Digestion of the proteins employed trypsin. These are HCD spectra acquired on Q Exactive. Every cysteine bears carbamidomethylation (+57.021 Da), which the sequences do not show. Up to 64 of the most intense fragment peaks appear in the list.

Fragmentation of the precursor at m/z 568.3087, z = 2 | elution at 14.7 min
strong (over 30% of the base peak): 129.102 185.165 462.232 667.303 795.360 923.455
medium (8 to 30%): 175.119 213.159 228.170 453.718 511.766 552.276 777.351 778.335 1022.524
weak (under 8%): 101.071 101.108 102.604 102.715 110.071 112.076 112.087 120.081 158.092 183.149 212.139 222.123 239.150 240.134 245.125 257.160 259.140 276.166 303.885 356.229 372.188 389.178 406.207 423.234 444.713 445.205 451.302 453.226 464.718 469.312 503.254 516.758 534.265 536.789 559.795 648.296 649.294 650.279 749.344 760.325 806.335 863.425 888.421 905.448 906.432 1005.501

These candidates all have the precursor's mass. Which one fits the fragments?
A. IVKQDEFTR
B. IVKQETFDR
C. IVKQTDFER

A, peptide IVKQDEFTR.

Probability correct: 99%
Annotation: 101.071 = imm. Q, 101.108 = imm. K, 112.087 = imm. R-NH3, 120.081 = imm. F, 158.092 = y1-NH3, 175.119 = y1, 185.165 = a2, 213.159 = b2, 228.170 = int(VK), 257.160 = int(KQ), 259.140 = y2-NH3, 276.166 = y2, 356.229 = int(VKQ), 372.188 = int(KQD), 389.178 = y6-H2O 2+, 406.207 = y3-NH3, 423.234 = y3, 451.302 = b4-H2O, 453.226 = y7-H2O 2+, 453.718 = y7-NH3 2+, 462.232 = y7 2+, 469.312 = b4, 503.254 = y8-NH3 2+, 511.766 = y8 2+, 534.265 = y4-H2O, 552.276 = y4, 559.795 = precursor-NH3 2+, 649.294 = y5-H2O, 650.279 = y5-NH3, 667.303 = y5, 777.351 = y6-H2O, 778.335 = y6-NH3, 795.360 = y6, 905.448 = y7-H2O, 906.432 = y7-NH3, 923.455 = y7, 1005.501 = y8-NH3, 1022.524 = y8